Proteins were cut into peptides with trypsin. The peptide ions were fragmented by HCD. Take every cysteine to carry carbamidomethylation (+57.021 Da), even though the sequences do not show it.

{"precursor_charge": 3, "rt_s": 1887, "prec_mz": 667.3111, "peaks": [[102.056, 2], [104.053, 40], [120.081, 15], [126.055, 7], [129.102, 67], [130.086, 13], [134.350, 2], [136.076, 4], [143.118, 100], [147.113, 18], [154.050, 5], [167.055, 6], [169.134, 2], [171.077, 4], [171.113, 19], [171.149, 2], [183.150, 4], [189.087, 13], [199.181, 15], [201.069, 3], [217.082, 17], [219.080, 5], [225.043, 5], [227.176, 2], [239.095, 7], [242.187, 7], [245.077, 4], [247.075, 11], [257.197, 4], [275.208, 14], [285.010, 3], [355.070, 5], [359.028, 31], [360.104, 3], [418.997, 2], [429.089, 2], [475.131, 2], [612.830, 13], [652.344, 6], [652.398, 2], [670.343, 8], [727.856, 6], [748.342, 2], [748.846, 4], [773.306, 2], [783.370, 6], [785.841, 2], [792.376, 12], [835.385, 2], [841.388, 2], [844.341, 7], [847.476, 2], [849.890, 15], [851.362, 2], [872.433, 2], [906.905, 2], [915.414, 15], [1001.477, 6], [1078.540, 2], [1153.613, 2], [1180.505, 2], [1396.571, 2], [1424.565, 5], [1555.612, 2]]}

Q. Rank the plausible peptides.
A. GIMDEDDACGRQYTLKK 99%

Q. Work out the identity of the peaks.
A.
  147.113 y1 +K
  275.208 y2 +K
  652.398 y5 +YTL
  1153.613 y9
  612.830 y10^2+ +A
  670.343 y11^2+ +D
  727.856 y12^2+ +D
  792.376 y13^2+ +E
  849.890 y14^2+ +D
  915.414 y15^2+ +M
  171.113 b2 +GI
  129.102 y1-H2O
  130.086 y1-NH3
  257.197 y2-H2O
  783.370 y13-H2O^2+
  906.905 y15-NH3^2+
  143.118 a2
  217.082 internal-DE-CO
  219.080 internal-MD-CO
  242.187 internal-LK
  245.077 internal-DE
  247.075 internal-MD
  360.104 internal-DED
  475.131 internal-DEDD
  102.056 imm E
  104.053 imm M
  136.076 imm Y

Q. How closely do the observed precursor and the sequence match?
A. Using the theoretical m/z of 667.3119, one obtains an error of -1.2 ppm.